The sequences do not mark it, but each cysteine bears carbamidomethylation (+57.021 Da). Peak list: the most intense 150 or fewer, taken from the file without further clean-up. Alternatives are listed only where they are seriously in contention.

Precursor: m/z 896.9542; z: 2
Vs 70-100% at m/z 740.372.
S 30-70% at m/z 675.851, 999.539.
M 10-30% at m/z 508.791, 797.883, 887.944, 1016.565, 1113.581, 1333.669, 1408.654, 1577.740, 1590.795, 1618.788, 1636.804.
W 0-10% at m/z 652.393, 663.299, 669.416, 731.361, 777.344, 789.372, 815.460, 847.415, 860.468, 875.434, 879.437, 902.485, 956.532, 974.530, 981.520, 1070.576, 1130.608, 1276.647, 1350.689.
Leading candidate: VVDEGYNPSYGARPLR
Confidence in the match: high
Close rivals: n/a
Explained intensity: 90% | Cleavages seen: 9 of 15 | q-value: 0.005 | Observed mass: 1791.894 Da | Order taken from the database: G5-Y6, P8-Y10, G11-R13, P14-L15
Marked peaks: 669.416: y6, 1016.565: y9, 508.791: y9 2+, 1130.608: y10, 1350.689: y12, 675.851: y12 2+, 740.372: y13 2+, 797.883: y14 2+, 847.415: y15 2+, 663.299: b6, 777.344: b7, 1408.654: b13, 1618.788: b15, 652.393: y6-NH3, 815.460: y7-NH3, 902.485: y8-NH3, 999.539: y9-NH3, 1113.581: y10-NH3, 1276.647: y11-NH3, 1333.669: y12-NH3, 731.361: y13-H2O 2+, 1577.740: y14-NH3, 789.372: y14-NH3 2+, 1590.795: a15, 887.944: parent-H2O 2+

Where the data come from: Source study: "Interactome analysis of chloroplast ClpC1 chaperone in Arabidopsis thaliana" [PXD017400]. Taxon: Arabidopsis thaliana. Experimental condition: material: rosette leaf, StrepTactin affinity eluate. The protein sample was treated with trypsin for digestion. Spectra from Q Exactive.